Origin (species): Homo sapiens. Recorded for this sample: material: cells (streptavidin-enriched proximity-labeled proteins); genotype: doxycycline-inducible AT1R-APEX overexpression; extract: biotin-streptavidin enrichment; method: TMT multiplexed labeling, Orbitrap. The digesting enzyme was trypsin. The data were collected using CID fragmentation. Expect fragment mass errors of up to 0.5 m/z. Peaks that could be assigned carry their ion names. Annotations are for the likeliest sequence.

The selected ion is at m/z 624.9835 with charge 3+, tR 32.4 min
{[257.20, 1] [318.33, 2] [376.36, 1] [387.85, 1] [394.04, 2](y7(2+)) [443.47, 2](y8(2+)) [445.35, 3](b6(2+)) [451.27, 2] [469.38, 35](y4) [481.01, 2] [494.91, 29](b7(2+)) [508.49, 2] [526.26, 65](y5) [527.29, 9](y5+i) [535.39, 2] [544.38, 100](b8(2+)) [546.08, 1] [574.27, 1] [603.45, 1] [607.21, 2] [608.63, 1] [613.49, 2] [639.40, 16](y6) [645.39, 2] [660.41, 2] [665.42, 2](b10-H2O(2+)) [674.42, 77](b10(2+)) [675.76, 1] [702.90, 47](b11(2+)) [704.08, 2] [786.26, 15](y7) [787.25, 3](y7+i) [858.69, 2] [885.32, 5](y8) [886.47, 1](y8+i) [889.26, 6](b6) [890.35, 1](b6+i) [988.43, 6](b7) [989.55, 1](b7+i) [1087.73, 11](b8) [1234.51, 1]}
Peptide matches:
- (+229.16)-C(+57.02)LAAEDVVFIGPDTH, 99%
Modified residues: a TMT 6/10/11-plex tag on the N-terminus and carbamidomethylation on C1
Formula: C80[13C]4H130N19[15N]O26S
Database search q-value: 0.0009
Protein's organism: Homo sapiens
Observed mass: 1871.929 Da
Cleavage: one end was not made by the enzyme
Stretches of unproven order: C1-D6, P12-H15